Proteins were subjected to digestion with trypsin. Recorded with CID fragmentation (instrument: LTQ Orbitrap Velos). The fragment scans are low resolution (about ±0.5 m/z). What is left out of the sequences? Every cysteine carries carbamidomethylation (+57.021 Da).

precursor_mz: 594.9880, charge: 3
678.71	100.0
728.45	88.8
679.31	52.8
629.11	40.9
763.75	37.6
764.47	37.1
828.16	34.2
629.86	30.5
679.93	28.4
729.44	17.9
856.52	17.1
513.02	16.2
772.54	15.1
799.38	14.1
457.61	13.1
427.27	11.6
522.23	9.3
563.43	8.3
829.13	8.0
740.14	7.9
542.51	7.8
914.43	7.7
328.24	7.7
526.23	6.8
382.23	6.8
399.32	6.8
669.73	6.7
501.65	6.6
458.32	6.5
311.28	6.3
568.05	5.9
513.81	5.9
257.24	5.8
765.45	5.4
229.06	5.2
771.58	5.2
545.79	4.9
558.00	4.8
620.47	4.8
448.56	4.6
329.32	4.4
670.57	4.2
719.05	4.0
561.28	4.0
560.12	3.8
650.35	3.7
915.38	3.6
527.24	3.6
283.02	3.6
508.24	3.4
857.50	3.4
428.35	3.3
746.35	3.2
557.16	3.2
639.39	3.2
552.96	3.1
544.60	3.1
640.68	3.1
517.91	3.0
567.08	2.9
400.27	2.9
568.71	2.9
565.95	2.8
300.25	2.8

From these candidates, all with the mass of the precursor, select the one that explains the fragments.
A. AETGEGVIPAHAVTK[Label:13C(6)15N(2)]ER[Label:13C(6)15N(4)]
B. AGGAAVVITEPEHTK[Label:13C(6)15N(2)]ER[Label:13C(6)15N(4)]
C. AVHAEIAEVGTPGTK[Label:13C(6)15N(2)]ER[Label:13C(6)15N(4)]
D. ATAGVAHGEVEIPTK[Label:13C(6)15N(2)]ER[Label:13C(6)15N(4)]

B.

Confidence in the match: 99%
Matched peaks:
y11++: 678.71
y12++: 728.45
y10++: 629.11
y13++: 763.75
y15++: 828.16
y16++: 856.52
y14++ or y6-H2O: 799.38
y7++: 457.61
b6: 427.27
y8++: 522.23
y7: 914.43
b5: 328.24
b7: 526.23
y7 iso1: 915.38
b7-H2O: 508.24
b6 iso1: 428.35
b8: 639.39